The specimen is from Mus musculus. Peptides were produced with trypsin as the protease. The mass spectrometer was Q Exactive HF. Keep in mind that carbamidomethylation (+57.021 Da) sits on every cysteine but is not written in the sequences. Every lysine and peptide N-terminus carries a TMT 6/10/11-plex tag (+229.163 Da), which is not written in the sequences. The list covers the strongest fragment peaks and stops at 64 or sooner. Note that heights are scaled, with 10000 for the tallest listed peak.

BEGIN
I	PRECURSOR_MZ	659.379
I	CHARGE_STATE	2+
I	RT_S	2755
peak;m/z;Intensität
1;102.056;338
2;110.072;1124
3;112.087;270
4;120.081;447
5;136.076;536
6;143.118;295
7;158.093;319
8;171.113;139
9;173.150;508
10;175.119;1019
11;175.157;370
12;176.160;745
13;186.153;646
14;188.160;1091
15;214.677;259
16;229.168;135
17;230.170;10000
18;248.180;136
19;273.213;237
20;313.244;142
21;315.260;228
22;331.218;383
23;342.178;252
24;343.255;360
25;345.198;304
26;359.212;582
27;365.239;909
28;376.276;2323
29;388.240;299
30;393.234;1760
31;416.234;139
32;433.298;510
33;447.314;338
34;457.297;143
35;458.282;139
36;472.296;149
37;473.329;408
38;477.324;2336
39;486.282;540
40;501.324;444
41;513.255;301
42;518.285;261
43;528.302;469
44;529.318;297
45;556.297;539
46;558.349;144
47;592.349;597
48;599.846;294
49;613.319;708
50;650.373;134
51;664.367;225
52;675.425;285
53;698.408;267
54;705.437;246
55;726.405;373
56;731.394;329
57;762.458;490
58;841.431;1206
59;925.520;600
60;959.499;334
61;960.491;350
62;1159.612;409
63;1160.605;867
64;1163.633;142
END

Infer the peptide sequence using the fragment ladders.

The 2+ precursor ion, m/z 659.379, has neutral mass 1316.743 Da.

y ladder, read from the C-terminal end, beginning with water plus a proton (19.018):
y1 376.276: +357.258 = K(+229.16)
y2 477.324: +101.048 = T
y3 592.349: +115.025 = D
y4 705.437: +113.088 = L/I
y5 762.458: +57.021 = G
y6 925.520: +163.062 = Y
From the final y ion to the whole peptide (MH+): 392.23 = Y with the terminal +229.16

b ladder as read from the N-terminus, with a proton (1.007) as the base:
b1 393.234: +392.227 = Y with the terminal +229.16
b2 556.297: +163.063 = Y
b3 613.319: +57.022 = G
b4 726.405: +113.086 = L/I
b5 841.431: +115.026 = D
From the end of the b ladder to the whole peptide (MH+, less water): 458.31 = a gap (could be K(+229.16) + T, in either order)

The peptide that matches is YYGLDTK, with a calculated mass of 1316.738 Da. The masses do not tell L from I, so that choice is not read from the ladders.

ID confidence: confident, 99%
Fragment matches:
y1	376.276
y2	477.324
y3	592.349
y4	705.437
y5	762.458
y6	925.520
b1	393.234
b2	556.297
b3	613.319
b4	726.405
b5	841.431
a1	365.239
a2	528.302
a4	698.408
p-H2O++	650.373
immonium Y	136.076
tag ion	230.170